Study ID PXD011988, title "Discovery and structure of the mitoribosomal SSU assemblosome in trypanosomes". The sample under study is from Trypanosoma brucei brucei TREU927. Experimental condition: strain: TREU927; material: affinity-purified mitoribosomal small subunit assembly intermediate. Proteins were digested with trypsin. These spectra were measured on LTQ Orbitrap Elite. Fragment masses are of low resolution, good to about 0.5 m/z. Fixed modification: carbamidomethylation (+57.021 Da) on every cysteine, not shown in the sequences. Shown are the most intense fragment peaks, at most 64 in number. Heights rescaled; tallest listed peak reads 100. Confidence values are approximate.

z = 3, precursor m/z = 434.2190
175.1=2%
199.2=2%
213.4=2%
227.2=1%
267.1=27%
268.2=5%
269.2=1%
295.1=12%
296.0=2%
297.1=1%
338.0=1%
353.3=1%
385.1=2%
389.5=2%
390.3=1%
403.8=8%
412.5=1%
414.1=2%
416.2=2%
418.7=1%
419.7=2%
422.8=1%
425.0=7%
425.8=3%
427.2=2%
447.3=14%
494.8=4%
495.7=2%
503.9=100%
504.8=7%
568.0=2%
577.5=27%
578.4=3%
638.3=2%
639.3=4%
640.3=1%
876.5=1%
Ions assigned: {"y1": 175.1, "y3^2": 213.4, "a2": 267.1, "b2": 295.1, "y6^2": 403.8, "y7^2": 447.3, "y8^2": 503.9, "y9^2": 577.5}
Best candidate: FFLSHEDLHR [very strong]
Modifications: none
Molecular formula: C60H85N17O16
Monoisotopic mass: 1299.6360 Da
Precursor mass error: -0.7 ppm
Explained intensity: 74%
Backbone bonds with an ion: 6 of 9
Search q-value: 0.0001
Precursor neutral mass: 1299.635 Da
Residues whose order the peaks leave open: H5-D7, L8-H9